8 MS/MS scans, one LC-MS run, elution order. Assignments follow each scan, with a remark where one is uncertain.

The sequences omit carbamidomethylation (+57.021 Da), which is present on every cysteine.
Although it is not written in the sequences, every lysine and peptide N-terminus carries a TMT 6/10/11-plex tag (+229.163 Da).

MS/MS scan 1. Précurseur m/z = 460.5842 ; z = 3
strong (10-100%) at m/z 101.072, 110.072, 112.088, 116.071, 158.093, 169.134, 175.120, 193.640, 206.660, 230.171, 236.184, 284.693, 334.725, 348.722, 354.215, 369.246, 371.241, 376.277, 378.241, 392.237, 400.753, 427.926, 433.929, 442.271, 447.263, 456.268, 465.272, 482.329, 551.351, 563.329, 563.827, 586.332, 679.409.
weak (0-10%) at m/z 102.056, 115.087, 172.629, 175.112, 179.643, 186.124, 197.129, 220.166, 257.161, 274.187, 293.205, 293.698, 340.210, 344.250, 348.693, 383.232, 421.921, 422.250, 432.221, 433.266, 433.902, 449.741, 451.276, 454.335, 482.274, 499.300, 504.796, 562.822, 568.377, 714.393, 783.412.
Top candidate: RIS(+79.97)QSQPVR (prob. 99%)
Chemical formula: C52[13C]4H100N18[15N]O19P
Peak labels: 175.120 is y1 +R | 274.187 is y2 +V | 371.241 is y3 +P | 186.124 is y3^2 | 499.300 is y4 +Q | 586.332 is y5 +S | 714.393 is y6 +Q | 193.640 is b1^2 +R | 158.093 is y1-NH3 | 257.161 is y2-NH3 | 354.215 is y3-NH3 | 482.274 is y4-NH3 | 348.693 is y6-H2O^2 | 783.412 is y7-H3PO4 | 482.329 is b2-NH3 | 568.377 is b3-H3PO4 | 284.693 is b3-H3PO4^2 | 348.722 is b4-H3PO4^2 | 392.237 is b5-H3PO4^2 | 432.221 is b5-H2O^2 | 456.268 is b6-H3PO4^2 | 504.796 is b7-H3PO4^2 | 427.926 is parent-H3PO4^3 | 169.134 is int(PV-CO) | 197.129 is int(PV) | 101.072 is immonium Q | 112.088 is immonium R-NH3 | 230.171 is whole tag

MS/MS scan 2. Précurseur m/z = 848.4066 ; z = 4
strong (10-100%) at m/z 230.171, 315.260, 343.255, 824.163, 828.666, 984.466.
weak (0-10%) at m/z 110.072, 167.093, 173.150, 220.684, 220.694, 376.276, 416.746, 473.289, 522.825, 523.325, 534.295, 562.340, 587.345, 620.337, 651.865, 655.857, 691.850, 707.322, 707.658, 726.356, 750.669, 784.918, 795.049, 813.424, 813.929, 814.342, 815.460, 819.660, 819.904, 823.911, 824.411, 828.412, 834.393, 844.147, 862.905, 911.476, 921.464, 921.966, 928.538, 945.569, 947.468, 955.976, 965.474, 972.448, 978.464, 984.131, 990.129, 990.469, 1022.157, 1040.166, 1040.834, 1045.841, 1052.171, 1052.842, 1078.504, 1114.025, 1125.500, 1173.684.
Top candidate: LPENGGNRAEDS(+79.97)SEGHEEEVLGGRGEK (prob. 95%)
Chemical formula: C130[13C]8H223N40[15N]2O55P
Peak labels: 376.276 is y1 +K | 562.340 is y3 +GE | 416.746 is y6^2 +GGR | 945.569 is y7 +L | 473.289 is y7^2 | 522.825 is y8^2 +V | 1173.684 is y9 +E | 587.345 is y9^2 | 651.865 is y10^2 +E | 784.918 is y12^2 +HE | 813.424 is y13^2 +G | 921.464 is y15^2 +SE | 343.255 is b1 +L | 911.476 is b7 | 534.295 is b8^2 +R | 691.850 is b11^2 +AED | 815.460 is y6-NH3 | 928.538 is y7-NH3 | 955.976 is y16-H3PO4^2 | 726.356 is b12-H3PO4^2 | 834.393 is b14-H3PO4^2 | 862.905 is b15-H3PO4^2 | 315.260 is a1 | 823.911 is parent-H3PO4^4 | 844.147 is parent-NH3^4 | 110.072 is immonium H | 230.171 is whole tag | 813.929 is y13^2+i | 921.966 is y15^2+i

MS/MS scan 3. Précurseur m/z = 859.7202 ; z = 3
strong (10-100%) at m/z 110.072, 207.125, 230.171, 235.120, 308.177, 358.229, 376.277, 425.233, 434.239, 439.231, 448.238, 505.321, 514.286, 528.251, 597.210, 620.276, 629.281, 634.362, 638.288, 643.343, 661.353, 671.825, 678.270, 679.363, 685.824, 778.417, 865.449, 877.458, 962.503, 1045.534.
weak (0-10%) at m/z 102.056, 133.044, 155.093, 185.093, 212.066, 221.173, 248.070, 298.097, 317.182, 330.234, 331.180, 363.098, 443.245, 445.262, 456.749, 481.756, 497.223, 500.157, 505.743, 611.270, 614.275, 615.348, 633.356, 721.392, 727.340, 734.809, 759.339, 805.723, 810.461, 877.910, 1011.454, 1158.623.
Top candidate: QSS(+79.97)FPHCSDLM(+15.99)PSGSEEK (prob. 95%)
Chemical formula: C99[13C]8H168N25[15N]2O40PS2
Peak labels: 376.277 is y1 +K | 505.321 is y2 +E | 634.362 is y3 +E | 721.392 is y4 +S | 778.417 is y5 +G | 865.449 is y6 +S | 962.503 is y7 +P | 481.756 is y7^2 | 358.229 is b1 +Q | 445.262 is b2 +S | 497.223 is b6^2 | 678.270 is b9^2 +CSD | 734.809 is b10^2 +L | 1045.534 is y8-CH4SO | 1158.623 is y9-CH4SO | 514.286 is b3-H3PO4 | 661.353 is b4-H3PO4 | 448.238 is b6-H3PO4^2 | 528.251 is b7-H3PO4^2 | 629.281 is b9-H3PO4^2 | 685.824 is b10-H3PO4^2 | 330.234 is a1 | 185.093 is int(PS) | 207.125 is int(PH-CO) | 235.120 is int(PH) | 248.070 is int(CS) | 298.097 is int(HC) | 363.098 is int(CSD) | 500.157 is int(HCSD) | 597.210 is int(PHCSD) | 102.056 is immonium E | 110.072 is immonium H | 133.044 is immonium C(cam) | 230.171 is whole tag

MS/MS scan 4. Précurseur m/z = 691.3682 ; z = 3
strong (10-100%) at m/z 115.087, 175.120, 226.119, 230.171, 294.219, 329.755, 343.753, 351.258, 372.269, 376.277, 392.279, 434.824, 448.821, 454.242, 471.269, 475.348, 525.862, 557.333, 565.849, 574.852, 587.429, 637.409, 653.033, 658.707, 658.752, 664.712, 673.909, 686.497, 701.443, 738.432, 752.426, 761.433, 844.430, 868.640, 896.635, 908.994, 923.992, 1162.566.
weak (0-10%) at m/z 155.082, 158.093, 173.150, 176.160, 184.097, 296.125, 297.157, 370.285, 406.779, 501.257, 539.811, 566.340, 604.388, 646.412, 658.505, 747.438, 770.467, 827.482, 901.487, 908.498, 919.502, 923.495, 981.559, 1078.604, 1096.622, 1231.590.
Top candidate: KRS(+79.97)FGNPFEPQAR (prob. 99%)
Chemical formula: C84[13C]8H145N24[15N]2O26P
Peak labels: 175.120 is y1 +R | 471.269 is y4 +PQA | 844.430 is y7 +PFE | 1162.566 is y10 +FGN | 587.429 is b1 +K | 294.219 is b1^2 | 372.269 is b2^2 +R | 158.093 is y1-NH3 | 454.242 is y4-NH3 | 1231.590 is y11-H3PO4 | 406.779 is b3-H3PO4^2 | 565.849 is b6-H3PO4^2 | 752.426 is b9-H3PO4^2 | 658.707 is parent-H3PO4^3 | 297.157 is int(PQA) | 230.171 is whole tag

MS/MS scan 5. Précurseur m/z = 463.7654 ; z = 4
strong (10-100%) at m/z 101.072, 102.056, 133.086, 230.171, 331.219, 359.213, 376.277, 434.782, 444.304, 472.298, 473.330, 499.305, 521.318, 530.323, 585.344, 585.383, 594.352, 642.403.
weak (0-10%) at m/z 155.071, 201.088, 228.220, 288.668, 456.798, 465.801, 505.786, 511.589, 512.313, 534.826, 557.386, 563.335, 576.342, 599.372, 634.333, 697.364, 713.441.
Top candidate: ELLGAELRTS(+79.97)PK (prob. 85%) or ELLGAELRT(+79.97)SPK (prob. 15%)
These differ only in where the modification sits.
Chemical formula: C73[13C]8H141N18[15N]2O26P
Peak labels under the best match: 376.277 is y1 +K | 473.330 is y2 +P | 505.786 is y6^2 | 634.333 is y9^2 +GAE | 359.213 is b1 +E | 472.298 is b2 +L | 585.383 is b3 +L | 642.403 is b4 +G | 713.441 is b5 +A | 456.798 is y6-H3PO4^2 | 521.318 is y7-H3PO4^2 | 585.344 is y9-H3PO4^2 | 331.219 is a1 | 444.304 is a2 | 557.386 is a3 | 201.088 is int(AE) | 102.056 is immonium E | 230.171 is whole tag

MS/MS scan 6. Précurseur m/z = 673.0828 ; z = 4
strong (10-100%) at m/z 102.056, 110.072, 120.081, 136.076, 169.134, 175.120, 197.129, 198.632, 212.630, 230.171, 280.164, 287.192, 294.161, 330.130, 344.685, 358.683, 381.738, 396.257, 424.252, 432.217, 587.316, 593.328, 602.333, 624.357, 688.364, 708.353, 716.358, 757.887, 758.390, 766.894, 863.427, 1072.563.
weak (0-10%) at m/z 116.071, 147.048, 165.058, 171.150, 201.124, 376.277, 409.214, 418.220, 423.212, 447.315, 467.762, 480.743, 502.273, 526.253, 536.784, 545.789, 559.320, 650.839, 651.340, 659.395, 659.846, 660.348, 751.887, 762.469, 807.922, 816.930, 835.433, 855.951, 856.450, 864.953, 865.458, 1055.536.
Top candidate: GHYEFPVVDDLSS(+79.97)GDTKER (prob. 85%) or GHYEFPVVDDLS(+79.97)SGDTKER (prob. 15%)
These differ only in where the modification sits.
Chemical formula: C109[13C]8H180N27[15N]2O41P
Peak labels under the best match: 175.120 is y1 +R | 762.469 is y4 +TKE | 381.738 is y4^2 | 467.762 is y6^2 +GD | 287.192 is b1 +G | 424.252 is b2 +H | 212.630 is b2^2 | 587.316 is b3 +Y | 294.161 is b3^2 | 716.358 is b4 +E | 358.683 is b4^2 | 863.427 is b5 +F | 432.217 is b5^2 | 480.743 is b6^2 +P | 502.273 is y7-H3PO4^2 | 545.789 is y8-H3PO4^2 | 602.333 is y9-H3PO4^2 | 659.846 is y10-H3PO4^2 | 766.894 is y12-H3PO4^2 | 864.953 is y14-H3PO4^2 | 423.212 is b5-H2O^2 | 396.257 is a2 | 559.320 is a3 | 688.364 is a4 | 835.433 is a5 | 169.134 is int(PV-CO) | 197.129 is int(PV) | 201.124 is int(LS) | 330.130 is int(VDD) | 526.253 is int(PVVDD) | 102.056 is immonium E | 110.072 is immonium H | 120.081 is immonium F | 136.076 is immonium Y | 230.171 is whole tag | 660.348 is y10-H3PO4^2+i | 865.458 is y14-H3PO4^2+i

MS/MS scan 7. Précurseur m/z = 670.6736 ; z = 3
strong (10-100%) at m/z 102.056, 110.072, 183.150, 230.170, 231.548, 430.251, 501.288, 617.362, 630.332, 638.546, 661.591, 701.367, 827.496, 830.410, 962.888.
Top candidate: AEAEAEATT(+79.97)PIELISR (prob. 70%) or AEAEAEAT(+79.97)TPIELISR (prob. 20%)
These differ only in where the modification sits.
Peak labels under the best match: 617.362 is y5 | 827.496 is y7 +PI | 430.251 is b2 +AE | 501.288 is b3 +A | 630.332 is b4 +E | 701.367 is b5 +A | 830.410 is b6 +E | 102.056 is immonium E | 230.170 is whole tag

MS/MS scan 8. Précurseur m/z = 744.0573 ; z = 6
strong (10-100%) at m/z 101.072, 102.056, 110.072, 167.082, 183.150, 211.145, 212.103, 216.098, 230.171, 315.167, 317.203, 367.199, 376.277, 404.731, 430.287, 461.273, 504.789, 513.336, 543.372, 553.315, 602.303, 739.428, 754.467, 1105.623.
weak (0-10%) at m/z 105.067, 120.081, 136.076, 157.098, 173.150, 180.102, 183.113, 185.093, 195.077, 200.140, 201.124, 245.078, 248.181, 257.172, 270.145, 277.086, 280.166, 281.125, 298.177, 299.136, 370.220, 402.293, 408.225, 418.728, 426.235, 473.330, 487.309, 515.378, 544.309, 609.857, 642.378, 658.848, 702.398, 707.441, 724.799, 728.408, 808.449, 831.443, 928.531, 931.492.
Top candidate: SLLPNSSQDELM(+15.99)EVEKSEQPLSQVLPSLS(+79.97)PEHK (prob. 90%)
Chemical formula: C182[13C]12H320N44[15N]3O67PS
Peak labels: 376.277 is y1 +K | 513.336 is y2 +H | 257.172 is y2^2 | 642.378 is y3 +E | 739.428 is y4 +P | 370.220 is y4^2 | 602.303 is y8^2 | 658.848 is y9^2 +L | 317.203 is b1 +S | 430.287 is b2 +L | 543.372 is b3 +L | 754.467 is b5 +PN | 928.531 is b7 +SS | 808.449 is y5-H3PO4 | 404.731 is y5-H3PO4^2 | 461.273 is y6-H3PO4^2 | 504.789 is y7-H3PO4^2 | 1105.623 is y8-H3PO4 | 553.315 is y8-H3PO4^2 | 609.857 is y9-H3PO4^2 | 402.293 is a2 | 515.378 is a3 | 157.098 is int(PS-CO) | 167.082 is int(PS-H2O) | 183.113 is int(LS-H2O) | 183.150 is int(LP-CO) | 185.093 is int(PS) | 201.124 is int(LS) | 211.145 is int(LP) | 212.103 is int(PN) | 216.098 is int(SQ) | 245.078 is int(DE) | 277.086 is int(M(+15.99)E) | 280.166 is int(PLS-H2O) | 281.125 is int(PNS-H2O) | 298.177 is int(PLS) | 299.136 is int(PNS) | 315.167 is int(SQV) | 426.235 is int(QPLS) | 487.309 is int(EK) | 702.398 is int(KSEQ) | 101.072 is immonium Q | 102.056 is immonium E | 110.072 is immonium H | 230.171 is whole tag

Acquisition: Organism(s): Mus musculus. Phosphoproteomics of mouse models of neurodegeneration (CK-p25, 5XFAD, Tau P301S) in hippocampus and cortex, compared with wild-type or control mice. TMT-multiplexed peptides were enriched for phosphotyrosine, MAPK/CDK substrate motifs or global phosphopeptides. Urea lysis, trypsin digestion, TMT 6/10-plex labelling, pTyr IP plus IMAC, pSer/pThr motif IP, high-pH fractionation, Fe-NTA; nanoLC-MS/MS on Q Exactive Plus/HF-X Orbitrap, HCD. Recorded for this sample: method: TMT labelled, phosphopeptide enrichment, LC-MS/MS. The protein sample was treated with trypsin for digestion. The method of fragmentation was HCD.